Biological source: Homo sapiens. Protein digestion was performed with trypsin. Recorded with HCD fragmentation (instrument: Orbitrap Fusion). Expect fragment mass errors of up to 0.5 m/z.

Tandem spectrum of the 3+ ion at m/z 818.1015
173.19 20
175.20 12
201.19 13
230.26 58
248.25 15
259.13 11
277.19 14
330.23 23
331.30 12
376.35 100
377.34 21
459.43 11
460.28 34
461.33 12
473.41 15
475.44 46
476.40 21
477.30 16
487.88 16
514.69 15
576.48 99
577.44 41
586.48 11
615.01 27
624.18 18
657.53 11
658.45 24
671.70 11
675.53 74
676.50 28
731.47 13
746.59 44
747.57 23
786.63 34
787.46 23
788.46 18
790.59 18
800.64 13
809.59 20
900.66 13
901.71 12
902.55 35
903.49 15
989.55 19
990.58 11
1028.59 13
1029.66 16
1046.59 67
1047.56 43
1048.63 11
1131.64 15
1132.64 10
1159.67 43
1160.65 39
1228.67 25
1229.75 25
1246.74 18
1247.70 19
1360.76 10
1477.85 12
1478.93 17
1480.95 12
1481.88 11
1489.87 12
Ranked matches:
* [+229.1629]-TEPTEDSGISLEM[+15.9949]AAVTVK[+229.1629] [high, 99%]
PTMs: a TMT 6/10/11-plex tag on the N-terminus, oxidation on M13 and a TMT 6/10/11-plex tag on K19; Theoretical neutral mass: 2451.2820 Da; Precursor mass error: +0.3 ppm; Explained intensity: 62%; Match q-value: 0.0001; Protein: General transcription factor II-I (GTF2I, P78347); Organism: Homo sapiens; Residues the ladder does not order: T1-E2, P3-T4, E5-D6, L11-A14
Marked peaks:
m/z 376.35: y1
m/z 377.34: y1 isotope
m/z 460.28: b2
m/z 461.33: b2 isotope
m/z 475.44: y2
m/z 576.48: y3
m/z 577.44: y3 isotope
m/z 615.01: b10-H2O++
m/z 624.18: b10++
m/z 657.53: y4-H2O
m/z 658.45: b4
m/z 675.53: y4
m/z 676.50: y4 isotope
m/z 746.59: y5
m/z 747.57: y5 isotope
m/z 800.64: y6-NH3
m/z 809.59: b13-H2O++
m/z 902.55: b6
m/z 903.49: b6 isotope
m/z 989.55: b7
m/z 990.58: b7 isotope
m/z 1028.59: b8-H2O
m/z 1046.59: b8
m/z 1047.56: b8 isotope
m/z 1159.67: b9
m/z 1160.65: b9 isotope
m/z 1228.67: b10-H2O
m/z 1246.74: b10